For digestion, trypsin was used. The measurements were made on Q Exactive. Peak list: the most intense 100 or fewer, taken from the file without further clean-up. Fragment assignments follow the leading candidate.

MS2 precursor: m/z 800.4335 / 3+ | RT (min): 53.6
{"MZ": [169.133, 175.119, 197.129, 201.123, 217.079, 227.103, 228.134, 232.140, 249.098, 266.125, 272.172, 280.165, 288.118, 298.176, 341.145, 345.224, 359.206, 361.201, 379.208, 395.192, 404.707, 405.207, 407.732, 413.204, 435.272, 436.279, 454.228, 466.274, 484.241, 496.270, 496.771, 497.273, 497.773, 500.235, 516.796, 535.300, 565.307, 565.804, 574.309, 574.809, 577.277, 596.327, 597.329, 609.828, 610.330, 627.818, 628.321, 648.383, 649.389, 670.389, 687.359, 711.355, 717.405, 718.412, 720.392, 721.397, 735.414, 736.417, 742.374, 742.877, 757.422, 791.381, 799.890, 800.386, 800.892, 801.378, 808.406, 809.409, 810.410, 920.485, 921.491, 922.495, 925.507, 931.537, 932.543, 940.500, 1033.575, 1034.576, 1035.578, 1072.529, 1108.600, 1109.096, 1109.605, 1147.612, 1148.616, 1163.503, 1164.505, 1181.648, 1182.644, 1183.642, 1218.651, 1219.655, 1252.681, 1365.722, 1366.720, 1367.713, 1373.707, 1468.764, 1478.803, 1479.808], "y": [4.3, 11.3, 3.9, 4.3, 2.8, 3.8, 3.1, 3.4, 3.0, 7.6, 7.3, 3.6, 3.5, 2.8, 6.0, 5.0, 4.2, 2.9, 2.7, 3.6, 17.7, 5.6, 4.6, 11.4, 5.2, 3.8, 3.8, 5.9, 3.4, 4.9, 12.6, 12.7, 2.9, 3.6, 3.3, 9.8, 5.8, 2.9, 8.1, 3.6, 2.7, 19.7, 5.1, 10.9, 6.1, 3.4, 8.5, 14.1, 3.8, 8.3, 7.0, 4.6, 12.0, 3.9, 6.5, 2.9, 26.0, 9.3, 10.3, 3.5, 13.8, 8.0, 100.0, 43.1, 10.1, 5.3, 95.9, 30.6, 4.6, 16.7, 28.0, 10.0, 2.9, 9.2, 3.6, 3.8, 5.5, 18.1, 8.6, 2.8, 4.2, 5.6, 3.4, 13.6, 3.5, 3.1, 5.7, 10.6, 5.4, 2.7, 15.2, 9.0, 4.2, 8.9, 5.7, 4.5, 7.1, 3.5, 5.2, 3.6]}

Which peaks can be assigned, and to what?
[(169.133, "internal-PV-CO"), (175.119, "y1"), (197.129, "internal-PV"), (201.123, "internal-LS"), (232.140, "y2"), (249.098, "b2-NH3"), (266.125, "b2"), (280.165, "internal-LSP-H2O"), (288.118, "internal-TDA"), (298.176, "internal-LSP"), (345.224, "y3"), (359.206, "b7-H2O++"), (361.201, "b3-H2O"), (379.208, "b3"), (404.707, "y7++"), (405.207, "y7++ isotope"), (407.732, "b8-H2O++"), (413.204, "internal-PVTD"), (466.274, "b9++"), (484.241, "internal-PVTDA"), (516.796, "b10++"), (535.300, "b5"), (565.307, "b11-H2O++"), (565.804, "b11-H2O++ isotope"), (574.309, "b11++"), (574.809, "b11++ isotope"), (577.277, "internal-PDNHI"), (596.327, "y5"), (597.329, "y5 isotope"), (609.828, "b12++"), (610.330, "b12++ isotope"), (648.383, "b6"), (649.389, "b6 isotope"), (711.355, "y6"), (717.405, "b7-H2O"), (718.412, "b7-H2O isotope"), (735.414, "b7"), (736.417, "b7 isotope"), (791.381, "y7-NH3"), (808.406, "y7"), (809.409, "y7 isotope"), (810.410, "y7 2nd isotope"), (921.491, "y8"), (922.495, "y8 isotope"), (931.537, "b9"), (932.543, "b9 isotope"), (1034.576, "y9"), (1035.578, "y9 isotope"), (1147.612, "b11"), (1148.616, "b11 isotope"), (1181.648, "y10"), (1182.644, "y10 isotope"), (1183.642, "y10 2nd isotope"), (1218.651, "b12"), (1219.655, "b12 isotope"), (1252.681, "y11"), (1365.722, "b13"), (1366.720, "b13 isotope"), (1367.713, "b13 2nd isotope"), (1468.764, "y13"), (1478.803, "b14"), (1479.808, "b14 isotope")]

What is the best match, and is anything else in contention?
1. HQIGVLSPVTDAFLIPDNHIGR (prob. 0.99)
Probable second peptide in the scan: INPENLYSPLDAVR, 2+, precursor 800.92. Ions: b2 228.134, b4 454.228, y6 670.389, y7 757.422, y8 920.485, y9 1033.575, y12 1373.707